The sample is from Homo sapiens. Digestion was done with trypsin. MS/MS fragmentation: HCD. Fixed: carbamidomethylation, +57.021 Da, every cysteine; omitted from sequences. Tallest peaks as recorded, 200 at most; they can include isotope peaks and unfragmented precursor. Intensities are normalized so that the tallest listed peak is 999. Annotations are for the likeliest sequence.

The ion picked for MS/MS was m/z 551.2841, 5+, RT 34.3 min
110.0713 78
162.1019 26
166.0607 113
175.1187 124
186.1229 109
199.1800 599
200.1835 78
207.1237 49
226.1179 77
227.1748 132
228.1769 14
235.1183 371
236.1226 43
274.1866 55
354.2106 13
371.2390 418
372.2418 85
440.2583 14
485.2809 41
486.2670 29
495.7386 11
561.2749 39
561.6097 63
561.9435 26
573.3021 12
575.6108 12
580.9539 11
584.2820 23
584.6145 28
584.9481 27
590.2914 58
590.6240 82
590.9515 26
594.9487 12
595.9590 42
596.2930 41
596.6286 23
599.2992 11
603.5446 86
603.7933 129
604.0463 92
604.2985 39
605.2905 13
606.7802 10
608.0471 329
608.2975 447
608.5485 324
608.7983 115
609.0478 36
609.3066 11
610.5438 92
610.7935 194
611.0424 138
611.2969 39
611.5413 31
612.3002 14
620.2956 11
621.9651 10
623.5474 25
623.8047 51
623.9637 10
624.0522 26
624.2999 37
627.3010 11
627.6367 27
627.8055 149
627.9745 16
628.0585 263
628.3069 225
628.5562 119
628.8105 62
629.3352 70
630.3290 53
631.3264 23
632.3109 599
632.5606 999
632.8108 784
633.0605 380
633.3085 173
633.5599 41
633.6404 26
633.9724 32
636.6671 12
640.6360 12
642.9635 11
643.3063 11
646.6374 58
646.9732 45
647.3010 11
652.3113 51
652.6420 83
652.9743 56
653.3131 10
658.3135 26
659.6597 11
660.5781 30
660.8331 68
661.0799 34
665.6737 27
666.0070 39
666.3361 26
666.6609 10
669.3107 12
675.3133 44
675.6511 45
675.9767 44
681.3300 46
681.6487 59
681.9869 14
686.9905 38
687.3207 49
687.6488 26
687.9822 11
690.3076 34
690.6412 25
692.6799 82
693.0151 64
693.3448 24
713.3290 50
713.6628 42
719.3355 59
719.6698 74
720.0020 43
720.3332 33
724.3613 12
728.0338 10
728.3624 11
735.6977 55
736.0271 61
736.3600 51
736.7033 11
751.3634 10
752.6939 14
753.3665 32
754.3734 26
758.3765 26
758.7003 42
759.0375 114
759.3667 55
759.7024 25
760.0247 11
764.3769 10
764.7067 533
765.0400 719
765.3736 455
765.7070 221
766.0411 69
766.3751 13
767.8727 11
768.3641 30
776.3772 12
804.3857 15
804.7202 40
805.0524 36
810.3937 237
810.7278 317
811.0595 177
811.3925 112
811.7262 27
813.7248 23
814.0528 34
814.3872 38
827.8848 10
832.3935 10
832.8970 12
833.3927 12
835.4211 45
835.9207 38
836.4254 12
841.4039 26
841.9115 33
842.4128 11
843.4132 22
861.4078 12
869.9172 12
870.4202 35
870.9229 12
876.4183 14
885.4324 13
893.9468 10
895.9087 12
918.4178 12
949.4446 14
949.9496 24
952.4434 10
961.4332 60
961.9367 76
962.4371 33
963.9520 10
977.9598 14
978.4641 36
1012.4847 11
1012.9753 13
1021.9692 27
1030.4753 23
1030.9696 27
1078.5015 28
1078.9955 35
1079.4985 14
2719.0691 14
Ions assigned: 110.0713 [imm. H], 175.1187 [y1], 186.1229 [y3++], 199.1800 [a2], 200.1835 [a2 13C], 227.1748 [b2], 228.1769 [b2 13C], 274.1866 [y2], 354.2106 [y3-NH3], 371.2390 [y3], 372.2418 [y3 13C], 486.2670 [y4], 573.3021 [y5], 636.6671 [b16+++], 643.3063 [y12-NH3++], 665.6737 [b17+++], 666.0070 [b17+++ 13C], 666.3361 [b17+++ 13C2], 692.6799 [y18+++], 693.0151 [y18+++ 13C], 693.3448 [y18+++ 13C2], 735.6977 [y19+++], 736.0271 [y19+++ 13C], 736.3600 [y19+++ 13C2], 758.3765 [y7], 764.7067 [y20+++], 765.0400 [y20+++ 13C], 765.3736 [y20+++ 13C2], 765.7070 [y20+++ 13C3], 810.3937 [y21+++], 810.7278 [y21+++ 13C], 811.0595 [y21+++ 13C2], 811.3925 [y21+++ 13C3], 835.4211 [y15++], 835.9207 [y15++ 13C], 836.4254 [y15++ 13C2]
Leading candidate: LLPHSEYSRPNRVPFNSQGSN[Deamidated]PVR - leaning, 65% or LLPHSEYSRPNRVPFNSQ[Deamidated]GSNPVR - doubtful, 25%
Localization is not certain.
Protein match: WD repeat-containing protein 20 (WDR20, Q8TBZ3)